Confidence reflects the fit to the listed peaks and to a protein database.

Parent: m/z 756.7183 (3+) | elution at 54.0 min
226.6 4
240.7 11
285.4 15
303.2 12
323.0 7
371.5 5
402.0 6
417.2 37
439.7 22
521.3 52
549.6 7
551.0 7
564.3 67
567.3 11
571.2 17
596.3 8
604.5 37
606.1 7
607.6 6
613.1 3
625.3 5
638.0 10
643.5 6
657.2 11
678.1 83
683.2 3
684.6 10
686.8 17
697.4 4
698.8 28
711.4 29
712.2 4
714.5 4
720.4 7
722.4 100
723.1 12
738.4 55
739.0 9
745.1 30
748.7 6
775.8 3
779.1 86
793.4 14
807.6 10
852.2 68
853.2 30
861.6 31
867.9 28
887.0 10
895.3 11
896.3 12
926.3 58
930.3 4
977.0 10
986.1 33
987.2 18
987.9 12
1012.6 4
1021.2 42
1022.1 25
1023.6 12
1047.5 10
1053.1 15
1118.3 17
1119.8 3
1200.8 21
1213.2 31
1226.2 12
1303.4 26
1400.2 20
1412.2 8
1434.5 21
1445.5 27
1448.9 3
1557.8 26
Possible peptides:
#1 LIAAADENPETTFAIFFNQR (0.90)
Chemical formula: C103H154N26O32 | Calculated monoisotopic mass: 2267.1222 Da | Error: +4.8 ppm | Bond coverage: 9 of 19 | Source protein: Putative dehydrogenase (C8U37_10373, A0A2T5IPD7) | Residues: 114-133 | Stretches of unproven order: A4-E7, N8-A14
Labelled peaks:
- y2 +QR, 303.2
- y3 +N, 417.2
- y4 +F, 564.3
- y5 +F, 711.4
- y17++, 986.1
- y18++ +A, 1021.2
- b7, 684.6
- b14++, 723.1
- b15 +I, 1557.8
- b17++ +FF, 926.3
- b19++ +NQ, 1047.5
- y17-H2O++, 977.0
- y18-H2O++, 1012.6
- y7 or b9, 895.3
- y5 iso1, 712.2

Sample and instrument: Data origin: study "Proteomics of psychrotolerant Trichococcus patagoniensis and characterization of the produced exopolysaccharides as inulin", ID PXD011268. The specimen is from Trichococcus patagoniensis. Recorded for this sample: strain: DSM 18806T; material: cells; treatment: growth at 30 °C; extract: French press lysate, in-gel tryptic digest; fraction: gel slice b. Proteolytic enzyme: trypsin. Fragmentation was carried out by CID, with LTQ Orbitrap as the instrument. Expect fragment mass errors of up to 0.5 m/z.